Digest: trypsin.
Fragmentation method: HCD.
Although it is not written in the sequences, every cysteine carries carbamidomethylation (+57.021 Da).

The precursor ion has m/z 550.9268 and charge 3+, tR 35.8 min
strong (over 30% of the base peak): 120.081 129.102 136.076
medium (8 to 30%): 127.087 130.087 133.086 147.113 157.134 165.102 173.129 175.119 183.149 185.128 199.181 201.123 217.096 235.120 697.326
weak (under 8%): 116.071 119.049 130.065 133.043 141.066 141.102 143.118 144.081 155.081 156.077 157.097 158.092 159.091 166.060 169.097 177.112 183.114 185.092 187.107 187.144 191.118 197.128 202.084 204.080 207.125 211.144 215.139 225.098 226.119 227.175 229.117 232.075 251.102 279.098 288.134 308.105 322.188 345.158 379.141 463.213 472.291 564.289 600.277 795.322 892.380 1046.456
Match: FCALIDYAPHSNKD
Match confidence: 55%
Close rivals: something else (prob. 45%)
Annotation: 120.08 is imm(F) | 133.04 is imm(C(cam)) | 136.08 is imm(Y) | 308.11 is b2 | 345.16 is internal CAL | 379.14 is b3 | 463.21 is y4 | 564.29 is internal PHSNK | 600.28 is y5 | 697.33 is y6 | 1046.46 is y9